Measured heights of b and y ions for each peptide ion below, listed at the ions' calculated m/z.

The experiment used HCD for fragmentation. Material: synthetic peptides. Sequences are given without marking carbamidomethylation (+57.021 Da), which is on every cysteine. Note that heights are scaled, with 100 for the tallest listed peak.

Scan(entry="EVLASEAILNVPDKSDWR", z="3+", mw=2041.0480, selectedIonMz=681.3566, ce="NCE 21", mz=[175.119, 229.118, 342.202, 361.198, 413.239, 452.220, 500.271, 501.754, 558.775, 615.317, 671.859, 691.352, 700.351, 707.378, 771.899, 813.435, 815.415, 841.436, 850.934, 903.432, 907.476, 926.519, 1116.543], intensity=[2, 29, 9, 19, 7, 6, 1, 2, 5, 17, 19, 1, 1, 33, 32, 1, 100, 2, 68, 5, 73, 1, 2], label=["y1", "b2", "b3", "y2", "b4", "y7²⁺", "b5", "y8²⁺", "y9²⁺", "y10²⁺", "y11²⁺", "y5", "b7", "y12²⁺", "y13²⁺", "b8", "y14²⁺", "b16²⁺", "y15²⁺", "y7", "y16²⁺", "b9", "y9"])

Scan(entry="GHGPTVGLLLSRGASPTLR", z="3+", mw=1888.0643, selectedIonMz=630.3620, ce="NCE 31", mz=[175.119, 195.088, 252.109, 288.203, 450.210, 486.303, 529.309, 549.278, 573.336, 585.851, 606.299, 642.393, 670.904, 701.394, 702.391, 719.383, 720.438, 770.962, 801.442, 819.489, 832.468, 847.999, 857.984], intensity=[5, 43, 12, 1, 1, 1, 1, 2, 1, 1, 1, 1, 15, 2, 1, 1, 4, 3, 1, 33, 1, 100, 1], label=["y1", "b2", "b3", "y2", "b5", "y4", "y10²⁺", "b6", "y5", "y11²⁺", "b7", "y12²⁺", "y13²⁺", "y7", "b15²⁺", "b8", "y14²⁺", "y15²⁺", "b17²⁺", "y16²⁺", "b9", "y17²⁺", "b18²⁺"])

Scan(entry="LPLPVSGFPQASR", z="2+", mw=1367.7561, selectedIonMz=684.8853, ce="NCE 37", mz=[175.119, 211.144, 262.151, 324.228, 333.188, 421.281, 461.247, 520.349, 523.275, 558.299, 579.817, 705.368, 762.389, 849.421, 948.490, 1045.542, 1158.627, 1255.679], intensity=[5, 59, 1, 7, 2, 2, 2, 1, 12, 24, 1, 4, 16, 63, 19, 100, 18, 3], label=["y1", "b2", "y2", "b3", "y3", "b4", "y4", "b5", "y10²⁺", "y5", "y11²⁺", "y6", "y7", "y8", "y9", "y10", "y11", "y12"])

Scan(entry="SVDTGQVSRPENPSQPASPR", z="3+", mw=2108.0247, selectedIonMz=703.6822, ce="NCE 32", mz=[175.119, 187.108, 264.150, 272.172, 302.135, 328.180, 359.204, 403.182, 420.222, 430.241, 460.204, 477.244, 527.294, 588.262, 590.291, 655.352, 668.342, 687.331, 711.858, 742.384, 761.392, 774.363, 825.421, 839.437, 853.932, 904.456, 930.464, 953.480, 961.969, 1179.575, 1270.602, 1454.687, 1582.746], intensity=[1, 30, 7, 3, 17, 1, 2, 6, 6, 2, 2, 2, 41, 3, 2, 9, 8, 1, 41, 4, 39, 1, 20, 11, 58, 42, 3, 24, 100, 7, 4, 1, 1], label=["y1", "b2", "y5²⁺", "y2", "b3", "y6²⁺", "y3", "b4", "y8²⁺", "y4", "b5", "y9²⁺", "y5", "b6", "y11²⁺", "y6", "y12²⁺", "b7", "y13²⁺", "y7", "y14²⁺", "b8", "y15²⁺", "y8", "y16²⁺", "y17²⁺", "b9", "y9", "y18²⁺", "y11", "b12", "b14", "b15"])

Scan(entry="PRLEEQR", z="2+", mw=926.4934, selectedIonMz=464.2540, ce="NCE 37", mz=[175.119, 254.161, 303.178, 415.728, 432.220, 496.288, 561.263, 625.330, 674.347, 753.389], intensity=[100, 39, 87, 7, 14, 30, 20, 66, 56, 23], label=["y1", "b2", "y2", "y6²⁺", "y3", "b4", "y4", "b5", "y5", "b6"])

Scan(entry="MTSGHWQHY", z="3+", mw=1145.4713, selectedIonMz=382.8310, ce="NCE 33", mz=[182.081, 233.095, 319.140, 385.672, 414.183, 414.677, 447.199, 457.699, 508.223, 633.278, 827.358, 914.390], intensity=[71, 6, 100, 42, 18, 12, 7, 23, 11, 29, 9, 6], label=["y1", "b2", "y2", "y5²⁺", "y6²⁺", "b7²⁺", "y3", "y7²⁺", "y8²⁺", "y4", "y6", "y7"])

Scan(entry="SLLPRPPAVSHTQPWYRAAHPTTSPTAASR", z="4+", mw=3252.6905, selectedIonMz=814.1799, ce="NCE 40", mz=[175.119, 201.123, 262.151, 301.666, 314.207, 333.188, 404.225, 505.273, 563.286, 567.361, 578.335, 602.326, 628.859, 689.358, 692.888, 790.405, 793.905, 832.504, 886.945, 891.453, 931.572, 935.471, 988.506, 999.501, 1018.604, 1029.555, 1050.025, 1065.074, 1125.565, 1133.603, 1162.070, 1196.602, 1267.639], intensity=[65, 100, 11, 6, 11, 9, 19, 18, 7, 31, 10, 96, 32, 51, 8, 71, 8, 23, 12, 53, 36, 93, 78, 23, 82, 13, 30, 10, 14, 16, 10, 10, 15], label=["y1", "b2", "y2", "y6²⁺", "b3", "y3", "y4", "y5", "y11²⁺", "b5", "b11²⁺", "y6", "b12²⁺", "y7", "b13²⁺", "y8", "y15²⁺", "b8", "y16²⁺", "y9", "b9", "y17²⁺", "y10", "y18²⁺", "b10", "b18²⁺", "y19²⁺", "b19²⁺", "y11", "b20²⁺", "y21²⁺", "y12", "y13"])